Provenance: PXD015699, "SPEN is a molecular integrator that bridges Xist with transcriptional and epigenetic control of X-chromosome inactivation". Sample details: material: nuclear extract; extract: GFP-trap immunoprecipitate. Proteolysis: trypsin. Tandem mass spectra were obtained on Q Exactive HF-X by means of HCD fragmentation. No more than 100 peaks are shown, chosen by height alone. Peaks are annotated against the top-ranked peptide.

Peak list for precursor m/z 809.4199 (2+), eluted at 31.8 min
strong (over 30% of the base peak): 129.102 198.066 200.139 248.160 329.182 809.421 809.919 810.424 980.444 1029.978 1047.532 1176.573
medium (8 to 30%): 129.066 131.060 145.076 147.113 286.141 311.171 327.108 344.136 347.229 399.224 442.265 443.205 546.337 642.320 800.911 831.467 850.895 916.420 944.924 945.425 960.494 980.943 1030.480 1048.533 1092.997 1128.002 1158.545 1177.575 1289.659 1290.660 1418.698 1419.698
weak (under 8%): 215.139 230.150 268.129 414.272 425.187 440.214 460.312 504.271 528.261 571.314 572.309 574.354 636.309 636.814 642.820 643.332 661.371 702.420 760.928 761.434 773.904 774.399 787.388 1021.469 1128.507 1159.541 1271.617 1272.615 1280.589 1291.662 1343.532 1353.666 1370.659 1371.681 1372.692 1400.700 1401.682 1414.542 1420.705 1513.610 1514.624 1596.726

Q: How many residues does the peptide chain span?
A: A total of 14 residues.

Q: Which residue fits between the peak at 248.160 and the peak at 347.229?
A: The gap amounts to 99.069; the matching residue is valine (V) at residue mass 99.068.

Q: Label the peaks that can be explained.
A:
147.113	y1
248.160	y2
347.229	y3
460.312	y4
574.354	y5
702.420	y6
831.467	y7
960.494	y8
1047.532	y9
1176.573	y10
1289.659	y11
1418.698	y12
773.904	y13++
200.139	b2
329.182	b3
442.265	b4
571.314	b5
787.388	b7
916.420	b8
1271.617	b11
636.309	b11++
129.102	y1-H2O
230.150	y2-H2O
1400.700	y12-H2O
1401.682	y12-NH3
311.171	b3-H2O
1353.666	b12-NH3
414.272	a4
800.911	precursor-NH3++
809.421	precursor++
636.814	b11++ M+1
774.399	y13++ M+1
809.919	precursor++ M+1
810.424	precursor++ M+2
1048.533	y9 M+1
1177.575	y10 M+1
1272.615	b11 M+1
1290.660	y11 M+1
1291.662	y11 M+2
1419.698	y12 M+1
1420.705	y12 M+2

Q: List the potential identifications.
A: AKEIESEEQNLVTK, probability 99%

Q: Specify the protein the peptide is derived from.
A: Delta(14)-sterol reductase LBR (Lbr, Q3U9G9), residues 187 to 200.

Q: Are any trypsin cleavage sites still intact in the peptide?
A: 1 missed, following K2.

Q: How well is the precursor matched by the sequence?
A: Using the theoretical m/z of 809.4201, one obtains an error of -0.3 ppm.